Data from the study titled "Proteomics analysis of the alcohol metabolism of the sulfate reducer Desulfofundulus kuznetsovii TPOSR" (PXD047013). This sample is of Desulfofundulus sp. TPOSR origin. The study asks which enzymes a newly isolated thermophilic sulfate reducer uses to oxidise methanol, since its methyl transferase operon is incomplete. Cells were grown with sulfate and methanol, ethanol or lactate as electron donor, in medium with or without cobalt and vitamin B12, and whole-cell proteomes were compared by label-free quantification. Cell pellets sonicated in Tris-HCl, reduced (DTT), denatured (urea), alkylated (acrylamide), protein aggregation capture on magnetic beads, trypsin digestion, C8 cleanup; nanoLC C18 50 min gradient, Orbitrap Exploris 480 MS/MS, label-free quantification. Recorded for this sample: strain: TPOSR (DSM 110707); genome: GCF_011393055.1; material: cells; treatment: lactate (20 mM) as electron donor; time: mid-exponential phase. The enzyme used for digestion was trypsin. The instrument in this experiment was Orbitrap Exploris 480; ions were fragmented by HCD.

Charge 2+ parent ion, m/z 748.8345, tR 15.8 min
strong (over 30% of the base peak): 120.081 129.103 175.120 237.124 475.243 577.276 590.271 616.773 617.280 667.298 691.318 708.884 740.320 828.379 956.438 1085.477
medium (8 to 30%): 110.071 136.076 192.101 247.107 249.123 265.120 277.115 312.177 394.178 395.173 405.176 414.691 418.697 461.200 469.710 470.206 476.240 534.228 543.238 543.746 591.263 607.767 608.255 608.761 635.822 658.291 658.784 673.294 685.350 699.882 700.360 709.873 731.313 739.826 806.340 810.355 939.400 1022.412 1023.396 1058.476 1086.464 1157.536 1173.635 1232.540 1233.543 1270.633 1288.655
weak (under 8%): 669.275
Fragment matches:
110.071,H immonium
120.081,F immonium
136.076,Y immonium
175.120,y1
237.124,a2
247.107,b2-H2O
249.123,internal TF
265.120,b2
312.177,y2
394.178,b3-H2O
405.176,internal FEQ
414.691,y6 2+
469.710,y7-H2O 2+
470.206,y7-NH3 2+
475.243,y3
534.228,y8-H2O 2+
543.238,y8 2+
590.271,y4
607.767,y9-H2O 2+
608.255,y9-NH3 2+
608.761,y9-NH3 2+ isotope
616.773,y9 2+
617.280,y9 2+ isotope
658.291,y10-H2O 2+
658.784,y10-NH3 2+
667.298,y10 2+
669.275,b5
673.294,y5-H2O
691.318,y5
739.826,p-H2O 2+
740.320,p-NH3 2+
806.340,b6
810.355,y6-H2O
828.379,y6
939.400,y7-NH3
956.438,y7
1022.412,b8
1085.477,y8
1232.540,y9
1233.543,y9 isotope
Candidates, best first:
* YTFEQHTDYHR: firm, 99%
Molecular formula: C67H89N19O21
Monoisotopic mass: 1495.6480 Da
Mass error: +4.3 ppm
Bonds covered: 10 of 10
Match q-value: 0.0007
Specificity: one end was not made by the enzyme